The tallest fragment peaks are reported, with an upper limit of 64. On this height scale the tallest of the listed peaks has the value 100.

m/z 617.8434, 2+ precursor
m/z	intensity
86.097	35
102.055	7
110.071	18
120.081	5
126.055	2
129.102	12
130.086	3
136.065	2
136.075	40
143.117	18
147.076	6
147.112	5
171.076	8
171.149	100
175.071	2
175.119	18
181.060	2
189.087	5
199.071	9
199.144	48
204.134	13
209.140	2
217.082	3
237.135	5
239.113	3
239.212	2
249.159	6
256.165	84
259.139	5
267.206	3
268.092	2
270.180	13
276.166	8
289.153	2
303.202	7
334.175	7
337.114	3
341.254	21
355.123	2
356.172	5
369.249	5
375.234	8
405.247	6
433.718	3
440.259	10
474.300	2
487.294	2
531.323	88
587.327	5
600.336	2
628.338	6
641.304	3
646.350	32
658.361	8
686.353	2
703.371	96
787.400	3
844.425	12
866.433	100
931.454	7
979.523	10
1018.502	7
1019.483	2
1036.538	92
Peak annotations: [(175.12, "y1 +R"), (276.17, "y2 +T"), (375.23, "y3 +V"), (474.30, "y4 +V"), (531.32, "y5 +G"), (646.35, "y6 +N(+0.98)"), (703.37, "y7 +G"), (866.43, "y8 +Y"), (433.72, "y8^2+"), (979.52, "y9 +L"), (1036.54, "y10 +G"), (199.14, "b2 +VV"), (256.17, "b3 +G"), (369.25, "b4 +L"), (259.14, "y2-NH3"), (628.34, "y6-H2O"), (686.35, "b7-H2O"), (171.15, "a2"), (341.25, "a4"), (270.18, "int. VGL"), (334.18, "int. GLY"), (86.10, "immonium L/I"), (136.08, "immonium Y")]
Top hit: VVGLYGN(+0.98)GVVTR
Probability: 99%
PTMs: deamidation on N7; Precursor error: +0.4 ppm; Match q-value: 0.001; Observed mass: 1233.672 Da; Order taken from the database: none

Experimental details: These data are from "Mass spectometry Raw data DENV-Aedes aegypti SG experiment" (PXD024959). Species listed for the study: Aedes aegypti and Dengue virus. The protein sample was treated with trypsin for digestion.